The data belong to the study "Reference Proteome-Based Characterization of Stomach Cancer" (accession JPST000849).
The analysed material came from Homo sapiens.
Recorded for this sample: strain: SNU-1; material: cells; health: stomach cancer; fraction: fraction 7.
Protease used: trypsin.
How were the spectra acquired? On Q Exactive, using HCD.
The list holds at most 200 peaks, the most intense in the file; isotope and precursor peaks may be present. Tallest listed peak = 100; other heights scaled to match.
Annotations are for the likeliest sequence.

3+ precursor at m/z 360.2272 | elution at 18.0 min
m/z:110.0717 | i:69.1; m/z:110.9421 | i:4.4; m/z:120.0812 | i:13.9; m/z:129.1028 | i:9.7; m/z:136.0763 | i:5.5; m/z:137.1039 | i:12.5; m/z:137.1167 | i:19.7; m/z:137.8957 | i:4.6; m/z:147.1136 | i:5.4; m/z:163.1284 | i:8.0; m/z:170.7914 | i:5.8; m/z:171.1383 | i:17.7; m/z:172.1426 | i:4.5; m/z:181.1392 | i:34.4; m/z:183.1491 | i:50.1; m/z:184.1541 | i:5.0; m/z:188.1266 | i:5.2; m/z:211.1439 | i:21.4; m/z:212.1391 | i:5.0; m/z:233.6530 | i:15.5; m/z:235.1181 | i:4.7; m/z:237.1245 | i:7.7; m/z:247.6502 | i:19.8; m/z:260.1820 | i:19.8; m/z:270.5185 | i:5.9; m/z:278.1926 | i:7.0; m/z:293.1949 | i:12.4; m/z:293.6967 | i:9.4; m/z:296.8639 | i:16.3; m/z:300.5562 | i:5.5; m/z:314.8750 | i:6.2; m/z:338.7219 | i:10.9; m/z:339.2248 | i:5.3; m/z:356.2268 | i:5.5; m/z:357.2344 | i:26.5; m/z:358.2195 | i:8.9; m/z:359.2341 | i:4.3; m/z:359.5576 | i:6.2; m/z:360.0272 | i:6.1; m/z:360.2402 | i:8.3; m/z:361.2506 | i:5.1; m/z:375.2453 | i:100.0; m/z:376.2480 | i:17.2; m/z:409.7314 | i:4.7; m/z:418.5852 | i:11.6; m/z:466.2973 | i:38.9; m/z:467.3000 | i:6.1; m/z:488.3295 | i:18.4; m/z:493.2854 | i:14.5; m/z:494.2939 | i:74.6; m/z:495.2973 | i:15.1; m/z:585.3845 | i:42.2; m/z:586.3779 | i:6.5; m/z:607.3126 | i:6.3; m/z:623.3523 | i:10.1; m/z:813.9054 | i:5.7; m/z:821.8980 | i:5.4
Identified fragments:
- y3, 375.2453
- b4, 494.2939
- imm(H), 110.0717
- int PL-CO, 183.1491
- y5, 585.3845
- a4, 466.2973
- y1, 181.1392
- b3, 357.2344
- int PL, 211.1439
- b4(2+), 247.6502
- b2, 260.1820
- y4, 488.3295
- y3 M+1, 376.2480
- b4 M+1, 495.2973
- y5(2+), 293.1949
- y5(2+) M+1, 293.6967
- y3-NH3, 358.2195
- y1-H2O, 163.1284
- y2, 278.1926
- a4 M+1, 467.3000
- y3(2+), 188.1266
- int PL-CO M+1, 184.1541
- int PH, 235.1181
Peptide candidates:
1. R[Label:13C(6)]PPHPLPPR[Label:13C(6)] | 0.99
Mods: a heavy SILAC label on R1 and a heavy SILAC label on R9
Formula: C37[13C]12H79N17O10
Precursor mass error: -0.1 ppm
Bonds covered: 7 of 8
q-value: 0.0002
From protein: Nucleoprotein TPR (TPR, P12270)
Species: Homo sapiens
Measured neutral mass: 1077.660 Da
Stretches of unproven order: R1-P2